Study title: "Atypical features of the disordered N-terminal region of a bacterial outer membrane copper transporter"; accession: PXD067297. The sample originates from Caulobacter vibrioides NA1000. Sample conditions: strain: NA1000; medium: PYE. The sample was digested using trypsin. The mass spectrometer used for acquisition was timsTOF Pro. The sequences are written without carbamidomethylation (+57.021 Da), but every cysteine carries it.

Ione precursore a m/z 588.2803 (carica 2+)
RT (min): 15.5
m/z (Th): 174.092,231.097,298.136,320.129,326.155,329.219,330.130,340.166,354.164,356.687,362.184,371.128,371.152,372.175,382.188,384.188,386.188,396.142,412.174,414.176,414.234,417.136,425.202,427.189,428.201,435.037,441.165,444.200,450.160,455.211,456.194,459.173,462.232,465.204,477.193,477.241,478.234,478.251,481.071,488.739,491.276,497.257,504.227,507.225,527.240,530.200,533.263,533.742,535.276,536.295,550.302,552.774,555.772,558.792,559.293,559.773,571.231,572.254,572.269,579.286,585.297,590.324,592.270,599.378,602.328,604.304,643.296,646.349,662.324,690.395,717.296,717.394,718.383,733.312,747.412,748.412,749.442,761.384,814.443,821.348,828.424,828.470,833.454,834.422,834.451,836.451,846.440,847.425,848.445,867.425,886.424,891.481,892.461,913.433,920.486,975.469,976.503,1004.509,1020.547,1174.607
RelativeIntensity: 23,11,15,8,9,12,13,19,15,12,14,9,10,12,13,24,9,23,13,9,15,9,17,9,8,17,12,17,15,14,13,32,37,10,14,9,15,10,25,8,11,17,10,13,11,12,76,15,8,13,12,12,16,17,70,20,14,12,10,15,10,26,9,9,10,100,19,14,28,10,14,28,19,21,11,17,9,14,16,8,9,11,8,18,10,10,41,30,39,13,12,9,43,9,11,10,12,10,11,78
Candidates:
1. AEEELAASEAR (very strong)
Calculated monoisotopic mass: 1174.5466 Da
Matched intensity: 25%
Bonds covered: 6 of 10
Species: Caulobacter vibrioides
Observed mass: 1174.546 Da
Order not fixed by the main ion series: A1-E2, S8-R11
Annotation: 330.13 b3 | 354.16 int. EEL-H2O | 372.18 int. EEL | 441.17 b4-H2O | 459.17 b4 | 462.23 y4 | 533.26 y5 | 572.25 b5 | 579.29 prec-H2O^2 | 604.30 y6 | 643.30 b6 | 717.39 y7 | 828.42 y8-H2O | 846.44 y8 | 975.47 y9